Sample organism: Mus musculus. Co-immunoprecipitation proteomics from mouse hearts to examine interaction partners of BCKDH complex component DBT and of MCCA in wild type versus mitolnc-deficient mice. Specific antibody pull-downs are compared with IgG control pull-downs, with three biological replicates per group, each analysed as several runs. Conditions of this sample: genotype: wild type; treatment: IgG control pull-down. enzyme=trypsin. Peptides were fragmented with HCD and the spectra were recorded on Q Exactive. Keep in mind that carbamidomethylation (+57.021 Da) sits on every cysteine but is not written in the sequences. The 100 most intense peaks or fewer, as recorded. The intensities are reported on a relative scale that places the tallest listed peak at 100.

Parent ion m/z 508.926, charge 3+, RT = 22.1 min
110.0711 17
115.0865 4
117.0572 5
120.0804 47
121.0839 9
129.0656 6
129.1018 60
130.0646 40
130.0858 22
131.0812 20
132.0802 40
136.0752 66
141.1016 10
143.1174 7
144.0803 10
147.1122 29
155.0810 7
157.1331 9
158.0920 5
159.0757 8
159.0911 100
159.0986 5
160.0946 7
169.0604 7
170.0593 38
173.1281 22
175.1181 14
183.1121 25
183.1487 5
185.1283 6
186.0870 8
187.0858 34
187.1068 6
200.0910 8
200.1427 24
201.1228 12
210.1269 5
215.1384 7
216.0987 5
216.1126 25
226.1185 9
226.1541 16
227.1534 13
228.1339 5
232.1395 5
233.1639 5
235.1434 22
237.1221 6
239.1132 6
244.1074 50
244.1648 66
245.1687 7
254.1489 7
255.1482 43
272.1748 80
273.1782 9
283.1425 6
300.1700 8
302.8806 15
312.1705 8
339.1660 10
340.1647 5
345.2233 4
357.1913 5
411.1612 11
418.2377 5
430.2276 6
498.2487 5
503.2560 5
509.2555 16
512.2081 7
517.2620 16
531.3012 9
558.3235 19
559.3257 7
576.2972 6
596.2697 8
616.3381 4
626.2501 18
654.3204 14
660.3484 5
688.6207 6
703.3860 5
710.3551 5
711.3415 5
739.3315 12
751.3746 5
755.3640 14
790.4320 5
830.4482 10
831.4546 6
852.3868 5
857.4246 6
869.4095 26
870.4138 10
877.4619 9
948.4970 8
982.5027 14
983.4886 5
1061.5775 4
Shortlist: {"WIGWINTHSGEPK": "99%"}
Molecular formula: C71H101N19O19
Share of listed intensity explained: 36%
From protein: Immunoglobulin heavy variable 9-4 (Ighv9-4, A0A0A6YWH6)
Position in protein: 66-78
Species: Mus musculus
Precursor neutral mass: 1523.756 Da
Assignments:
110.07 → Imm-H
129.10 → y1-H2O
130.09 → y1-NH3
147.11 → y1
159.09 → Imm-W
160.09 → Imm-W iso1
187.11 → y3++
226.15 → y2-H2O
244.16 → y2
245.17 → y2 iso1
272.17 → a2
273.18 → a2 iso1
300.17 → b2
357.19 → b3
411.16 → int HSGE
430.23 → y4
517.26 → y5
654.32 → y6
755.36 → y7
852.39 → y8-NH3
869.41 → y8
870.41 → y8 iso1
982.50 → y9